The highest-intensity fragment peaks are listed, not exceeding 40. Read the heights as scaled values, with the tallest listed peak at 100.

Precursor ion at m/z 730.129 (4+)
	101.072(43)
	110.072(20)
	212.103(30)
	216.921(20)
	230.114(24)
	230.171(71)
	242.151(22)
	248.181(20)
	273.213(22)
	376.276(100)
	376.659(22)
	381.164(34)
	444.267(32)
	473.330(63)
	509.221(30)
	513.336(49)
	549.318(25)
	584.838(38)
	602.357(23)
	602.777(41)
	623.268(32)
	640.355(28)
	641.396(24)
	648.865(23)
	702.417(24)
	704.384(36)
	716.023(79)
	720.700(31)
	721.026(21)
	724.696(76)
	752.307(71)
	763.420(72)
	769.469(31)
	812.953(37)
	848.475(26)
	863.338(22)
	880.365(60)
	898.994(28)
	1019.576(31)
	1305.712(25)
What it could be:
  [TMT6plex]-C[Trioxidation]QNEQLQTAVTQQASQIQQHK[TMT6plex] - 90%
Chemical formula: C114[13C]8H203N35[15N]2O43S
Taxon: Rattus norvegicus
Observed mass: 2916.487 Da
Ions assigned:
ion	m/z
y1	376.276
y11++	763.420
b4	752.307
tag ion	230.171
b5	880.365
y2	513.336
immonium Q	101.072
y8++	584.838
y12++	812.953
y10-NH3++	704.384
b1	381.164
b3	623.268
y16++	1019.576
int(QT-H2O)	212.103
b2	509.221
y14++	898.994
y9-NH3++	640.355
y13++	848.475
y7++	549.318
y3	641.396
int(QT)	230.114
y9++	648.865
b5-NH3	863.338
int(QL)	242.151
immonium H	110.072

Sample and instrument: Sample species: Rattus norvegicus. The sample: material: adenohypophysis; multiplexed conditions: negative control and GnRH (gonadorelin) treated. Peptides were generated by digestion with trypsin. Mass spectrometer Q Exactive HF, fragmentation HCD.